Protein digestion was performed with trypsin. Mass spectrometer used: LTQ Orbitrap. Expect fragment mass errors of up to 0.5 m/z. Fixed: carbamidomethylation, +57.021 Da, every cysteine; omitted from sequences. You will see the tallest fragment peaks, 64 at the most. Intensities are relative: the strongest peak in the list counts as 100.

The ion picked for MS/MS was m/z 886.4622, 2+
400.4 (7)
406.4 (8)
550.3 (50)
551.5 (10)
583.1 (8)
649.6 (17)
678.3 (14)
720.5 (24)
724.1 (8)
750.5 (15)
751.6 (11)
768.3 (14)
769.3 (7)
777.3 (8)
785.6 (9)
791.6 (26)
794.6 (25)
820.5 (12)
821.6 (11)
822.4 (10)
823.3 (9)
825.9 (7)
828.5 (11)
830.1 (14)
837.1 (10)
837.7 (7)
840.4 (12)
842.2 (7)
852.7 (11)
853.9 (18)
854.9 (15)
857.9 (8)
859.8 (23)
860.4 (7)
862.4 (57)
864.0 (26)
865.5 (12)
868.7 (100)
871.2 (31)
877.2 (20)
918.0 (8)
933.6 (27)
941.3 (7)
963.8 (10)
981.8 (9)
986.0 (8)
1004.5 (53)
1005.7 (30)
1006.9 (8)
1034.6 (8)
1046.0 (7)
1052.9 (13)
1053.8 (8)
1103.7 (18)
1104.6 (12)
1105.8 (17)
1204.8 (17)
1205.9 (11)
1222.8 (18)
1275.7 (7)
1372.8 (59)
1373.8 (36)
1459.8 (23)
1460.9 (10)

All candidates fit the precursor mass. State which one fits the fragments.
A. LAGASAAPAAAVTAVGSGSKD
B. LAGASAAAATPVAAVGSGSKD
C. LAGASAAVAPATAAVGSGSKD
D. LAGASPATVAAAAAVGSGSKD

Option D. Matched b and y ion counts: 13 for A, 14 for B, 14 for C and 20 for D.

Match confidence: 99%
Explained peaks: 406.4 [y4]; 550.3 [y6]; 649.6 [y7]; 720.5 [y8]; 791.6 [y9]; 862.4 [y10]; 933.6 [y11]; 1004.5 [y12]; 1103.7 [y13]; 1275.7 [y15]; 1372.8 [y16]; 1459.8 [y17]; 794.6 [y19²⁺]; 830.1 [y20²⁺]; 400.4 [b5]; 768.3 [b9]; 981.8 [b12]; 1222.8 [b15]; 750.5 [b9-H2O]; 1034.6 [b13-H2O]; 1105.8 [b14-H2O]; 1204.8 [y14 or b15-H2O]; 769.3 [b9 M+1]; 1005.7 [y12 M+1]; 1104.6 [y13 M+1]; 1373.8 [y16 M+1]; 1460.9 [y17 M+1]